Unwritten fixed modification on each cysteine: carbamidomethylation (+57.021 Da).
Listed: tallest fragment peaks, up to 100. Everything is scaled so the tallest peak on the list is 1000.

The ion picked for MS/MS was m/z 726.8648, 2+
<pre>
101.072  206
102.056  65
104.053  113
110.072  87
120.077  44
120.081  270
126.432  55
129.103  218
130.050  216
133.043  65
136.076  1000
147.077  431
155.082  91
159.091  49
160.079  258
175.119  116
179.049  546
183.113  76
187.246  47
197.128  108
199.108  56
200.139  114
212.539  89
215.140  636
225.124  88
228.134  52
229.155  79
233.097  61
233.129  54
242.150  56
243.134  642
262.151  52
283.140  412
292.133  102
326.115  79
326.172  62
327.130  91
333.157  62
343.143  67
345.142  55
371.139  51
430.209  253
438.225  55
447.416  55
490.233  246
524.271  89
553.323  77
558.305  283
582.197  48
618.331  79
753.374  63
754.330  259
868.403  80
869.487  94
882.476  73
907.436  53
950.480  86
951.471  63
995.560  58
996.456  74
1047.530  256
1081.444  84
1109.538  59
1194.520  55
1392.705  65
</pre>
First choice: ELYPGQFKPTIC (high, 99%)
Mods: only the fixed ones
Calculated mass: 1451.7119 Da
Precursor error: +2.2 ppm
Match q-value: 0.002
From protein: NAD-dependent protein deacetylase sirtuin-2 (SIRT2, Q8IXJ6)
Location: 137-148
Specificity: one end was not made by the enzyme
Matched peaks:
  101.07 Imm-Q
  102.06 a1
  120.08 Imm-F
  133.04 Imm-C(cam)
  136.08 Imm-Y
  155.08 int(PG)
  179.05 y1
  199.11 int(PT)
  215.14 a2
  225.12 b2-H2O
  243.13 b2
  283.14 int(PGQ)
  292.13 y2
  333.16 int(GQF)
  430.21 int(PGQF)
  438.23 y7-H2O^2
  490.23 y4
  524.27 y9^2
  558.31 int(PGQFK)
  618.33 y5
  950.48 y8
  1047.53 y9

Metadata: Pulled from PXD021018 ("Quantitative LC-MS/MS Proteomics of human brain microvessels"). Taxonomy: Homo sapiens. Sample details: material: brain microvessels; extract: tryptic peptides (FASP). Proteins were proteolysed with trypsin. Instrument: Q Exactive HF; fragmentation: HCD.